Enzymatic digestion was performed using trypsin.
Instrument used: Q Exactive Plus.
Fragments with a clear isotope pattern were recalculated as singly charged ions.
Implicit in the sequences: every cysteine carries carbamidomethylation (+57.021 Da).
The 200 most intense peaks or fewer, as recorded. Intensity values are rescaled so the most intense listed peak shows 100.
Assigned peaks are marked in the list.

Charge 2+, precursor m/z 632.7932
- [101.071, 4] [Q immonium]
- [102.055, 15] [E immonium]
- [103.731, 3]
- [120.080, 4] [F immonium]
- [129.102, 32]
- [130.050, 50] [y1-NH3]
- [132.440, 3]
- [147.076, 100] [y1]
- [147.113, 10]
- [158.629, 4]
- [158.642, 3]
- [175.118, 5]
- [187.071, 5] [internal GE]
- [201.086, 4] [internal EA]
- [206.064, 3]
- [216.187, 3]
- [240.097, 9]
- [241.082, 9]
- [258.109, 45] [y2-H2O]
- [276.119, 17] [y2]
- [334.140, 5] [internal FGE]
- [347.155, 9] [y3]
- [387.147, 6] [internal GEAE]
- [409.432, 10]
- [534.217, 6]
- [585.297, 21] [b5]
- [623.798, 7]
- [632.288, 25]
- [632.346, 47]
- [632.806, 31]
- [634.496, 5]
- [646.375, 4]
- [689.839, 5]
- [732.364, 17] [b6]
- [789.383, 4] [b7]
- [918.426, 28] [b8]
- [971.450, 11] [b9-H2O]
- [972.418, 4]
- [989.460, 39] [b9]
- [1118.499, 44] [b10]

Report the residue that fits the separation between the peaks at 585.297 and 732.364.
The gap is 147.067, which matches phenylalanine (F), residue mass 147.068.

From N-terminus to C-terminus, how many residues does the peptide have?
The peptide is 11 residues long.

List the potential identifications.
KQNDVFGEAEQ
Conf.: 0.99